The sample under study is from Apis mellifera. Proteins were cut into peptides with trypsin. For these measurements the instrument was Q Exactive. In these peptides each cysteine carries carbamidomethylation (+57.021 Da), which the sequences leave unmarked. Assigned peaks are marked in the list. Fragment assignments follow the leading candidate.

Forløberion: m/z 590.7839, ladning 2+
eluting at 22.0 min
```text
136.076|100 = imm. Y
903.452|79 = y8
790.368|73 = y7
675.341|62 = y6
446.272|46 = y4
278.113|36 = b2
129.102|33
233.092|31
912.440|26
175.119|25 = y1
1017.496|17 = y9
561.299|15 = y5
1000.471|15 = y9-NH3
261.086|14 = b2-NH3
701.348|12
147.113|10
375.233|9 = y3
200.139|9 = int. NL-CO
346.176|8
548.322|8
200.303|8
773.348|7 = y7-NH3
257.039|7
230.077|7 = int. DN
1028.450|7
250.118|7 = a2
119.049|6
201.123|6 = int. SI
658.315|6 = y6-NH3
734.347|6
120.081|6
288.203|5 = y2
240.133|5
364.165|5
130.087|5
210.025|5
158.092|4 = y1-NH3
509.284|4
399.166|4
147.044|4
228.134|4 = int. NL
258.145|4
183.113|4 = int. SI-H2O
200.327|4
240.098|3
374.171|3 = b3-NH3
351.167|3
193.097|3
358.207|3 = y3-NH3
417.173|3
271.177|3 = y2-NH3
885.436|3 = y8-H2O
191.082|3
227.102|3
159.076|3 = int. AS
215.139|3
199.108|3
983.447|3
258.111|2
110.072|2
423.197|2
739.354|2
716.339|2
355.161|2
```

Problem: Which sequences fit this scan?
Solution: YNLDNDASIR
P(correct): 99%